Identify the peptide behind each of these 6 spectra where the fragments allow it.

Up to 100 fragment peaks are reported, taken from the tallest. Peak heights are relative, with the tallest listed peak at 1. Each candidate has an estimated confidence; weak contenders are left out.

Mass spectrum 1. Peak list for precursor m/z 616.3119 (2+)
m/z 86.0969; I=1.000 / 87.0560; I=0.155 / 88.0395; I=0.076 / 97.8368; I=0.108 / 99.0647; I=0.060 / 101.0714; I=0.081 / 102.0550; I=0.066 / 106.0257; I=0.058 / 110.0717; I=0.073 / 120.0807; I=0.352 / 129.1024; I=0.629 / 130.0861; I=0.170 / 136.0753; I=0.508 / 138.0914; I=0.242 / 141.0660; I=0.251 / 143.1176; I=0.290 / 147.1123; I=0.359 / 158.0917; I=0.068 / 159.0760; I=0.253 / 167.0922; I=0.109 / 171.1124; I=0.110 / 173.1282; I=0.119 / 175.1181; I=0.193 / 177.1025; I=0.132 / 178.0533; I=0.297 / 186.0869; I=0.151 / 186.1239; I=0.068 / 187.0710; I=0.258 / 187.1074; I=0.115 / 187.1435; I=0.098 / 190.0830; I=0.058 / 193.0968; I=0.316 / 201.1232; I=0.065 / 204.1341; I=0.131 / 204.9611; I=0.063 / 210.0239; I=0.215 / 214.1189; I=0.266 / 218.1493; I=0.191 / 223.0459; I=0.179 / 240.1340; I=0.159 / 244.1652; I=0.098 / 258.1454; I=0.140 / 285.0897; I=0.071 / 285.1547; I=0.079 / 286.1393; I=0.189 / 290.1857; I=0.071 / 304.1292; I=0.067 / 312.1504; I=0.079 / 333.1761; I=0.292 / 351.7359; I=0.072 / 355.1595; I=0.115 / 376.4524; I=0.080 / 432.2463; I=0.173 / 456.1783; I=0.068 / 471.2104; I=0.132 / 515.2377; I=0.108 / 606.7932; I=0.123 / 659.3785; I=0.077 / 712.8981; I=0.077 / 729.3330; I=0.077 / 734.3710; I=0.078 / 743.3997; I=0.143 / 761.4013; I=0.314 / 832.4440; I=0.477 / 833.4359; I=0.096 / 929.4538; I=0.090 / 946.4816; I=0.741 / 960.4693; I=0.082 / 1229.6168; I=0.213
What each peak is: imm(L/I) at 86.0969 | imm(N) at 87.0560 | imm(D) at 88.0395 | y1-H2O at 129.1024 | y1-NH3 at 130.0861 | y1 at 147.1123 | a2 at 159.0760 | b2 at 187.0710 | y2-NH3 at 201.1232 | y2 at 218.1493 | a3 at 258.1454 | internal-VNA at 285.1547 | b3 at 286.1393 | y3 at 333.1761 | y4 at 432.2463 | y7 at 761.4013 | y8 at 832.4440 | y9-NH3 at 929.4538 | y9 at 946.4816
Best match: ADVNAS[+27.9949]TLVDAK (moderate, 65%) / ADVNAST[+27.9949]LVDAK (very weak, 20%)
Too few site-determining ions to place the modification firmly.

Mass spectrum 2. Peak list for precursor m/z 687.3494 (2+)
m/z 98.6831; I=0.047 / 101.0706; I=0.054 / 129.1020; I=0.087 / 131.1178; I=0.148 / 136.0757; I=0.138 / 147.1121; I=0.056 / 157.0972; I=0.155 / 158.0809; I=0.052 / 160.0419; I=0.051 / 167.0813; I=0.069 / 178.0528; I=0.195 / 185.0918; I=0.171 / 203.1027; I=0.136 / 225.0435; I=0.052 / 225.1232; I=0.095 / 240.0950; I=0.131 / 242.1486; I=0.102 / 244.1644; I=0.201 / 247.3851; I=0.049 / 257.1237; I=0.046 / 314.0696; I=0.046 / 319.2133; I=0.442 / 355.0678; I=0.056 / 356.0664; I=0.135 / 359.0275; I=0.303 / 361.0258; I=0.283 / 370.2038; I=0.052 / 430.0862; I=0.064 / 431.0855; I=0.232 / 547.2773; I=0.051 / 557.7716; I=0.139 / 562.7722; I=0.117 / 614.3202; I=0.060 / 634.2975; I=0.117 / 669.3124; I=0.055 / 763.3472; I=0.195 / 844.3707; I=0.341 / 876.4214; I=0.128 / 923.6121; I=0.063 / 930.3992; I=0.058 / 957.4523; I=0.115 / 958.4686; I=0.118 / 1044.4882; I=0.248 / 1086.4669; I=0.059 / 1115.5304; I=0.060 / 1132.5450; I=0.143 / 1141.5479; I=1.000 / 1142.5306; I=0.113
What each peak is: imm(Q) at 101.0706 | y1-H2O at 129.1020 | y1 at 147.1121 | b2-NH3 at 225.1232 | b2 at 242.1486 | b3 at 370.2038 | y5 at 547.2773 | y10-H2O++ at 557.7716 | y6 at 634.2975 | y7 at 763.3472 | y8 at 876.4214 | y10-NH3 at 1115.5304 | y10 at 1132.5450
Best match: LQQQIESGVS[+27.9949]EK (moderate, 70%) / LQQQIES[+27.9949]GVSEK (very weak, 15%) / anything else (very weak, 15%)
Too few site-determining ions to place the modification firmly.
From protein: Uncharacterized conserved protein YbbC, DUF1343 family (SAMN05444388_102378, A0A1M5J472)

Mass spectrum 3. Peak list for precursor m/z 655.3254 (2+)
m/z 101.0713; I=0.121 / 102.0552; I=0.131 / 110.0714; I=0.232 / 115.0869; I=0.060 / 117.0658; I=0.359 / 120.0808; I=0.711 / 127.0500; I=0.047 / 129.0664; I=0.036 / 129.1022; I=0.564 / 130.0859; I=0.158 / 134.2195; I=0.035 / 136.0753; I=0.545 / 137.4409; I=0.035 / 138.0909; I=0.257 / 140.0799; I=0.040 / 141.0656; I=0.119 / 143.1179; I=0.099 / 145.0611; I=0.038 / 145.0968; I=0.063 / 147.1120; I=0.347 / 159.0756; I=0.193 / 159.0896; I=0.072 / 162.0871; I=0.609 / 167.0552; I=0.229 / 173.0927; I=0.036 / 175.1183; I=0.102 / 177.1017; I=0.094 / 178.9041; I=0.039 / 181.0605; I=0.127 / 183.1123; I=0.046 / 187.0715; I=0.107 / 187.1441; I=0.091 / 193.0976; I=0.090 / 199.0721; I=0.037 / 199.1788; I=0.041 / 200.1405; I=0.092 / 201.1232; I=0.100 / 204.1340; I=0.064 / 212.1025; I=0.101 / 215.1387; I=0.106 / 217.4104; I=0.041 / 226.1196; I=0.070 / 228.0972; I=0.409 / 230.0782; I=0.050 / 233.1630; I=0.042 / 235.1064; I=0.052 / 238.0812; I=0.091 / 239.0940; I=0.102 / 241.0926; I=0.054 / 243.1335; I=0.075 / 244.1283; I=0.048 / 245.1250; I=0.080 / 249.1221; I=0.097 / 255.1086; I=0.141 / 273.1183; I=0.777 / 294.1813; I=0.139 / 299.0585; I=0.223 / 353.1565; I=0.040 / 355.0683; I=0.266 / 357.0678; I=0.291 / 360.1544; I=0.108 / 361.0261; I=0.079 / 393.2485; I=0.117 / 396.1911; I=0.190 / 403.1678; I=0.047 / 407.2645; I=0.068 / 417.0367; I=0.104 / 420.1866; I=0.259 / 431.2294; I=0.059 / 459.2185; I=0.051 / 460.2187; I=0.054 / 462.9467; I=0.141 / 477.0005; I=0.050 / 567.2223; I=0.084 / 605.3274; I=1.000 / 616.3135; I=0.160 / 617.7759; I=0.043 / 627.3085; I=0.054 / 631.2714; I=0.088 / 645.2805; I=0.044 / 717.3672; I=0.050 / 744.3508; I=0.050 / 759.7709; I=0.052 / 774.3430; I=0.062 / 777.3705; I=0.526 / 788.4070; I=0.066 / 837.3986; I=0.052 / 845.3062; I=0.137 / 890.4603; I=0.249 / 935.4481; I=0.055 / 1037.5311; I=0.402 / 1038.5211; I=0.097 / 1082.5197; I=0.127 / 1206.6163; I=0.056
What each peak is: imm(Q) at 101.0713 | a1 at 117.0658 | imm(F) at 120.0808 | y1-H2O at 129.1022 | y1-NH3 at 130.0859 | b1 at 145.0611 | y1 at 147.1120 | a2 at 245.1250 | b2-H2O at 255.1086 | b2 at 273.1183 | internal-PDF at 360.1544 | y3 at 393.2485 | b3 at 420.1866 | y5 at 605.3274 | y7 at 777.3705 | y8 at 890.4603 | y9 at 1037.5311
Best match: [+57.0215]-SQFLGDPDFVK (strong, 85%) / anything else (very weak, 15%)
Theoretical neutral mass: 1308.6350 Da | Precursor mass error: +0.9 ppm | Intensity explained: 42% | Bond coverage: 7 of 10 | Order not shown by the fragments: G5-D6, P7-D8, F9-V10

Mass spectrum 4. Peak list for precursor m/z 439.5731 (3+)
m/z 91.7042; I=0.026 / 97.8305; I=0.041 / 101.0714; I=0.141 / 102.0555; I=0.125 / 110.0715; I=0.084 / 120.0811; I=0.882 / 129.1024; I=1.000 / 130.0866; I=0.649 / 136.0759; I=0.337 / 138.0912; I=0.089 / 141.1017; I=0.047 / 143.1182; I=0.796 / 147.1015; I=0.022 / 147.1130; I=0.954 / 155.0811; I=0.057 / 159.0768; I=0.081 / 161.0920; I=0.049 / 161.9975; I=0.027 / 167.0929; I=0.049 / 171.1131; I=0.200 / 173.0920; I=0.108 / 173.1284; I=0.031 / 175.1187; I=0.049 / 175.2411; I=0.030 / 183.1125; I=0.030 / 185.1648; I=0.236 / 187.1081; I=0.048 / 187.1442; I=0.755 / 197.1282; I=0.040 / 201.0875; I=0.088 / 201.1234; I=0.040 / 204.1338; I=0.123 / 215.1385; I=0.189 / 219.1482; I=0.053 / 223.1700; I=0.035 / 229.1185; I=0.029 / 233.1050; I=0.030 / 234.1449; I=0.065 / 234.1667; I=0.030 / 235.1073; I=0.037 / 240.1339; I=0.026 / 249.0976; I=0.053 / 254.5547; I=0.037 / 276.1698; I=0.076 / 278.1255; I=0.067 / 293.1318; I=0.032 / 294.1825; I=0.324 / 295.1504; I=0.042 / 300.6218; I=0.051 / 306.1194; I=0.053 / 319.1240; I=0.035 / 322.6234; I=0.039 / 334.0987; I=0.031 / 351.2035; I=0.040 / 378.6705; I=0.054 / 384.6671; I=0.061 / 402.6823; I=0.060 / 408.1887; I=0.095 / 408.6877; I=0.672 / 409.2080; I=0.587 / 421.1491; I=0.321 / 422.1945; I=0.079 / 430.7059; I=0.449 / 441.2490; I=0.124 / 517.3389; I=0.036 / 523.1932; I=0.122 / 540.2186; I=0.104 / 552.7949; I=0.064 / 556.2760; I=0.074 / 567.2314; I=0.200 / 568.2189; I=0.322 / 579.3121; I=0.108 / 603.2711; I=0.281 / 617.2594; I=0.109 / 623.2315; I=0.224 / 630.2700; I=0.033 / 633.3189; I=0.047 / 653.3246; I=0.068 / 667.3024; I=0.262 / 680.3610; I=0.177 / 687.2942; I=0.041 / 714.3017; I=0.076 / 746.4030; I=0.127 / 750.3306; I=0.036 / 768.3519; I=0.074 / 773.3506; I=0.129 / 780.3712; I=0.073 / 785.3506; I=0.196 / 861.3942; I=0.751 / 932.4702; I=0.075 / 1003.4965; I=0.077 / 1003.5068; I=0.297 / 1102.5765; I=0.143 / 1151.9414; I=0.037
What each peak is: imm(E) at 102.0555 | y1-H2O at 129.1024 | y1-NH3 at 130.0866 | y1 at 147.1130 | a2 at 187.1442 | b2-H2O at 197.1282 | b2 at 215.1385 | y4 at 517.3389 | y6 at 746.4030 | y7 at 932.4702 | y8 at 1003.5068 | y9 at 1102.5765
Best match: TLVAE[+57.0215]NDELKK (moderate, 70%) / anything else (very weak, 30%)

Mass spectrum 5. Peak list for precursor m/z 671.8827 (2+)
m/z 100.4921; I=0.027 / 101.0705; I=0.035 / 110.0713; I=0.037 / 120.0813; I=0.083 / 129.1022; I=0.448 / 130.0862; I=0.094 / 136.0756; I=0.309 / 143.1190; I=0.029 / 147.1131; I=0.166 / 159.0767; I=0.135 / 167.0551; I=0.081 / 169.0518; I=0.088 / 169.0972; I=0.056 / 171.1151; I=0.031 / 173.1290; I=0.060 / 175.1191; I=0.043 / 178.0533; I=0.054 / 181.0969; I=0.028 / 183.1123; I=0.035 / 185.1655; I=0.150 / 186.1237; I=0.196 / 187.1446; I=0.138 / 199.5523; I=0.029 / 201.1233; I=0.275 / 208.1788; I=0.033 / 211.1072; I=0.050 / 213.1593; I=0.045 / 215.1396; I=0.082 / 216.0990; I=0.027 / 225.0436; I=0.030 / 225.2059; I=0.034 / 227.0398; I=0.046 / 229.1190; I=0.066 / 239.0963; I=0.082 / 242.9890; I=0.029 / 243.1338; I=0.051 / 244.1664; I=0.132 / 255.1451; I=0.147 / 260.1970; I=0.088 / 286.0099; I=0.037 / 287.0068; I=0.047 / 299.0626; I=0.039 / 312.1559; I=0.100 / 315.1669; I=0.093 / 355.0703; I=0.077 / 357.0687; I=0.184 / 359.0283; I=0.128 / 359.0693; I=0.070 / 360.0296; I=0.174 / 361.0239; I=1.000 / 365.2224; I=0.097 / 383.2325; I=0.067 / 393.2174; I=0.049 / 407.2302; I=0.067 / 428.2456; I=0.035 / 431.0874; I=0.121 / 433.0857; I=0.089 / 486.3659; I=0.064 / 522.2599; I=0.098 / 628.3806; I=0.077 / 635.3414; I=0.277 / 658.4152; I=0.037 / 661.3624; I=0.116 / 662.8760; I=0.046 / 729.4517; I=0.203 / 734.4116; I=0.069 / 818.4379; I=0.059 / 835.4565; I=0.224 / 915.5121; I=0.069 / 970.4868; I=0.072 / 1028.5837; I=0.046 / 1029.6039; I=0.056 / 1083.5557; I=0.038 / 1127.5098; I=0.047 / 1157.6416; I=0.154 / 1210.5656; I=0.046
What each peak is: y1-H2O at 129.1022 | y1-NH3 at 130.0862 | y1 at 147.1131 | b2-NH3 at 169.0972 | b2 at 186.1237 | y2 at 260.1970 | b3 at 315.1669 | b4 at 428.2456 | y4 at 486.3659 | y6 at 658.4152 | prec-H2O++ at 662.8760 | y7 at 729.4517 | y8 at 915.5121 | b9 at 970.4868 | b10 at 1083.5557 | y10 at 1157.6416
Best match: GKELE[+57.0215]AGDLILK (moderate, 75%) / anything else (very weak, 25%)

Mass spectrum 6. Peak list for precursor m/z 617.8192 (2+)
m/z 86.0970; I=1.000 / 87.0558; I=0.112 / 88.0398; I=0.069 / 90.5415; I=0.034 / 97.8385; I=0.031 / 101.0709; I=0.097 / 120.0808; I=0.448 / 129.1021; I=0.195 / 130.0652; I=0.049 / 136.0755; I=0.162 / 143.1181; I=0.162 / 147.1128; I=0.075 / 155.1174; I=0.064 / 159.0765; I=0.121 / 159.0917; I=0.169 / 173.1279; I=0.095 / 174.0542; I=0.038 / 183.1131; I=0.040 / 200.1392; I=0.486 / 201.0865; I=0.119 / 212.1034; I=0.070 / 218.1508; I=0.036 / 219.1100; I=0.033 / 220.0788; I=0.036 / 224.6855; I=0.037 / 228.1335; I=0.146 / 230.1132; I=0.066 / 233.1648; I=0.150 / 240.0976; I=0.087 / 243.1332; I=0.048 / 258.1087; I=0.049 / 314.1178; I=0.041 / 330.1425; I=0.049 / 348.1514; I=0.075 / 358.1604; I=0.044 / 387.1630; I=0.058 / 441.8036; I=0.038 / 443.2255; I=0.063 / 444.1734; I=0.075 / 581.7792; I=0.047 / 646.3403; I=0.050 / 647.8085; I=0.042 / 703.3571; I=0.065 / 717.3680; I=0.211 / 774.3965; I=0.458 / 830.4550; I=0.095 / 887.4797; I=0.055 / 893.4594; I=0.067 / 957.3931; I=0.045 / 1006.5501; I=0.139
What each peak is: imm(L/I) at 86.0970 | imm(D) at 88.0398 | imm(F) at 120.0808 | y1-H2O at 129.1021 | y1 at 147.1128 | y2-H2O at 200.1392 | b2 at 201.0865 | y2 at 218.1508 | internal-AF at 219.1100 | internal-AAD at 258.1087 | b3-H2O at 330.1425 | b3 at 348.1514 | b4-H2O at 443.2255 | internal-AADE[+57.0215] at 444.1734 | y6 at 703.3571 | y7 at 774.3965 | y8 at 887.4797
Best match: EAFIAADE[+57.0215]LAK (weak, 40%) / EAFIAAD[+57.0215]ELAK (very weak, 35%) / anything else (very weak, 25%)
Too few site-determining ions to place the modification firmly.

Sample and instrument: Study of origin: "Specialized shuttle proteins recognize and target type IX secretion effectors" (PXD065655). The specimen is from Flavobacterium johnsoniae. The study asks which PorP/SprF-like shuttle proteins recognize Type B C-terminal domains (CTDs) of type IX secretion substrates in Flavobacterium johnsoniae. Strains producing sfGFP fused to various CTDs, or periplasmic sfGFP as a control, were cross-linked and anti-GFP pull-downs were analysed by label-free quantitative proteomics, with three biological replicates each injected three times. Enzymatic digestion was performed using trypsin. Source instrument: Q Exactive Plus. These are deconvoluted peaks, so an ion of higher charge, the precursor included, can appear at its 1+ m/z.